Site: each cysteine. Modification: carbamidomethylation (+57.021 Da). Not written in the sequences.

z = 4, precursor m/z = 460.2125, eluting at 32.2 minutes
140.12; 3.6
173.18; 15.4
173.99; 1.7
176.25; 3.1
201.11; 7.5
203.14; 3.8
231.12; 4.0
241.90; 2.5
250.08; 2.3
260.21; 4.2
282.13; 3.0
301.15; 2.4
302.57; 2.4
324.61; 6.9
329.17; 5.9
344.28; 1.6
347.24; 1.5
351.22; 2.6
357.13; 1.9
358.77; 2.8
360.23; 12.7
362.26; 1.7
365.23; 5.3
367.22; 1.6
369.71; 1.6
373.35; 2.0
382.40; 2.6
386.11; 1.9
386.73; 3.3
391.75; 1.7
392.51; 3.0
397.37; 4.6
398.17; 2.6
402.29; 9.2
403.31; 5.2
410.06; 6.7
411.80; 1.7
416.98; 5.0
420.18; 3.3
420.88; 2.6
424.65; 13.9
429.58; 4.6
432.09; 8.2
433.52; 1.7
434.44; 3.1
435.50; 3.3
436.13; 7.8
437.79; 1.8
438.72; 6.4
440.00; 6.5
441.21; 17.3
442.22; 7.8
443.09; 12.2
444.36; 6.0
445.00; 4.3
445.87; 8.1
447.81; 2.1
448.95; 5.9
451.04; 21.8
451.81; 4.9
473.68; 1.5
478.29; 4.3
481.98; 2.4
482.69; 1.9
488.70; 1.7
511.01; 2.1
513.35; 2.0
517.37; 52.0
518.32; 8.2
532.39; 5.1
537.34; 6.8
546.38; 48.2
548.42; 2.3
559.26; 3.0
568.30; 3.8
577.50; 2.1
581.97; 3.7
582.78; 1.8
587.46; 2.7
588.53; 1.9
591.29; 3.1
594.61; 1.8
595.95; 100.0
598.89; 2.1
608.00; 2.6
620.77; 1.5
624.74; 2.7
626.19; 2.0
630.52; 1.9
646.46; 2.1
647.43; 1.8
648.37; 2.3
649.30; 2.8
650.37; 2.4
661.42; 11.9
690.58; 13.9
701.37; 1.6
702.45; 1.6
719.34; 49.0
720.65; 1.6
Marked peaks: {"402.29": "y3", "517.37": "y4", "648.37": "y5", "546.38": "b9^2", "595.95": "b10^2", "661.42": "b11^2", "432.09": "y7^2 or b7^2", "518.32": "y4 13C"}
Rank 1: HFDHDPNLDVMDLNR (0.95)
PTMs: none
Calculated mass: 1836.8213 Da
Precursor error: -0.2 ppm
From protein: Uncharacterized protein (Tb11.02.3180, Q385L8)
Observed mass: 1836.821 Da
Order not fixed by the main ion series: H1-D9, L13-R15

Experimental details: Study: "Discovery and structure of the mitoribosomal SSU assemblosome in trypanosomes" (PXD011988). Sample source (organism): Trypanosoma brucei brucei TREU927. The sample: strain: TREU927; material: affinity-purified mitoribosomal small subunit assembly intermediate. Digested with trypsin. Measured on LTQ Orbitrap Elite. Expect fragment mass errors of up to 0.5 m/z.